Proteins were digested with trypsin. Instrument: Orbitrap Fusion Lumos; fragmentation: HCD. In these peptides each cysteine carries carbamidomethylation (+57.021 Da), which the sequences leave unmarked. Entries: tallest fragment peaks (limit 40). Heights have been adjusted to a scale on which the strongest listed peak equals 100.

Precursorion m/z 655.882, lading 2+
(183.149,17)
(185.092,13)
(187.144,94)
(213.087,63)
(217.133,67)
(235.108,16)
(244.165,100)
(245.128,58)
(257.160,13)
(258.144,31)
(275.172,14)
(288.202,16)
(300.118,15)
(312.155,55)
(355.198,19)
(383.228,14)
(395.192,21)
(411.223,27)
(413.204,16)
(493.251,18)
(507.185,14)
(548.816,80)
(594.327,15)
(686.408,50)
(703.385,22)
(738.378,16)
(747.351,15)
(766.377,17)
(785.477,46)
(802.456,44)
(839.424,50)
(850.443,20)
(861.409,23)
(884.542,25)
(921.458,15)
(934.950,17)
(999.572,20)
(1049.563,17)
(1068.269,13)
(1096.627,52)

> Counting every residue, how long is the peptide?
12 residues long.

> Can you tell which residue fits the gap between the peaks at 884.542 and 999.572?
A difference of 115.030 is observed; it matches aspartate (D), residue mass 115.027.

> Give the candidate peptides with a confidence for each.
TLPDVVTVIEPK, probability 0.99

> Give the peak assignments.
187.144 a2; 244.165 y2; 312.155 int PDV; 355.198 y3-H2O; 411.223 int PDVV; 548.816 y10(2+); 686.408 y6; 785.477 y7; 884.542 y8; 999.572 y9; 1096.627 y10

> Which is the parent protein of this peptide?
40S ribosomal protein S3 (CTHT_0026360, G0S6I7, Chaetomium thermophilum), residues 206 to 217.

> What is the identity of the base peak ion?
The identity of the m/z 244.165 peak is y2: the last 2 residues (PK), charge 1+.

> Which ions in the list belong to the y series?
y2, y6, y7, y8, y9 and y10.

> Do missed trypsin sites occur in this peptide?
Count: 0.